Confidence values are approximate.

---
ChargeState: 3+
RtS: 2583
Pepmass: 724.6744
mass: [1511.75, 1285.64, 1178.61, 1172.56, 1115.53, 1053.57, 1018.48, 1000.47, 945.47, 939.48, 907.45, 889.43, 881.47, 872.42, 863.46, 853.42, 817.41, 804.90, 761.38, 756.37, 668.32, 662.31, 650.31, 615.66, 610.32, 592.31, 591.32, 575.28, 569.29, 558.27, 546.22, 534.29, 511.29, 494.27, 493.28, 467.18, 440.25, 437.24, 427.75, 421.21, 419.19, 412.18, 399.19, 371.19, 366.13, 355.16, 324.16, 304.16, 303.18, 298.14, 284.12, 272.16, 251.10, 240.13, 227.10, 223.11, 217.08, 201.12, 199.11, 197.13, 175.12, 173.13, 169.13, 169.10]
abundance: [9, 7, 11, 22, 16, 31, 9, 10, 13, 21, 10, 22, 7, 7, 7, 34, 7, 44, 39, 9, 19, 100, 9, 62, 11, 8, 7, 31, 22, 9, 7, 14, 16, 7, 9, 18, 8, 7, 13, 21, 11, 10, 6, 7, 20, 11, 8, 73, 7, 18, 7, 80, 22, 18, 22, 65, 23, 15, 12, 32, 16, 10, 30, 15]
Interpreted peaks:
y6: 662.31
y2: 304.16
a2: 223.11
y15^2+: 804.90
y7: 761.38
y16^2+: 853.42
y5: 575.28
internal DT: 217.08
y11: 1172.56
y8: 889.43
internal PE: 227.10
b2: 251.10
internal PPPE: 421.21
b3: 366.13
b4: 467.18
y10: 1115.53
y1: 175.12
internal PPPEI: 534.29
internal TP: 199.11
internal PEQ: 355.16
y3: 419.19
b9: 1000.47
internal GPEQ: 412.18
y10^2+: 558.27
y9: 1018.48
y14^2+: 756.37
internal PPE: 324.16
b5-18: 546.22
internal GPE: 284.12
internal PPPEIG: 591.32
y8-17: 872.42
y12: 1285.64
ID: SYDTPPPEIGPEQVSGVDER (0.99)
PTMs: none; Precursor mass error: -0.2 ppm; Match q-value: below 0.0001; From protein: 2,3-bisphosphoglycerate-dependent phosphoglycerate mutase (gpmA, Q0RS35); Taxon: Frankia alni; Observed mass: 2171.001 Da; Stretches of unproven order: S1-Y2, P7-E8, G16-V17
Likely also present: SLAPAAPATTPAEPVG, 2+, precursor 725.38. Ions: b2 201.12, b3 272.16, b5 440.25, b6 511.29, y6 569.29, b10 881.47, y10 939.48, b13 1178.61

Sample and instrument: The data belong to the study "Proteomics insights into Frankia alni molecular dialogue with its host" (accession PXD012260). The analysed material came from Frankia alni ACN14a. Sample details: strain: ACN14a. Protease for the digest: trypsin. MS used: Q Exactive.